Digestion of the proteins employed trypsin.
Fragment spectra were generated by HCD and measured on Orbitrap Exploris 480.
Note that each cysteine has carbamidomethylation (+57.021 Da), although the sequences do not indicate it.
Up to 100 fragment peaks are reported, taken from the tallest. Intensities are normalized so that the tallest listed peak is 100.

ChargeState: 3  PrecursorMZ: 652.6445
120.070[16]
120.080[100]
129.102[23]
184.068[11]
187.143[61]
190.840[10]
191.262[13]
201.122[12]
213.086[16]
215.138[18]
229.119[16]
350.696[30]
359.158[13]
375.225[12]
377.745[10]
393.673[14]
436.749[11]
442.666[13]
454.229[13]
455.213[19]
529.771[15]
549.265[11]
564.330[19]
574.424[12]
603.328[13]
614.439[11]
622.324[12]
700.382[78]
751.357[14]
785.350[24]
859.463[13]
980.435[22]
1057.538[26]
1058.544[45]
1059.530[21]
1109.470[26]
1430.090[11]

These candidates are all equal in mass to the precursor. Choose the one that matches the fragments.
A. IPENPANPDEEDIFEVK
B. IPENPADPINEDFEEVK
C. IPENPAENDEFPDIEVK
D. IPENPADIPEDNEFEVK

Choice C, IPENPAENDEFPDIEVK.

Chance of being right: 99%
Annotation:
120.080	immonium F
129.102	y1-H2O
350.696	y6²⁺
375.225	y3
454.229	b4
455.213	PDIE internal
603.328	y5
622.324	b6
700.382	y6
751.357	b7
980.435	b9
1109.470	b10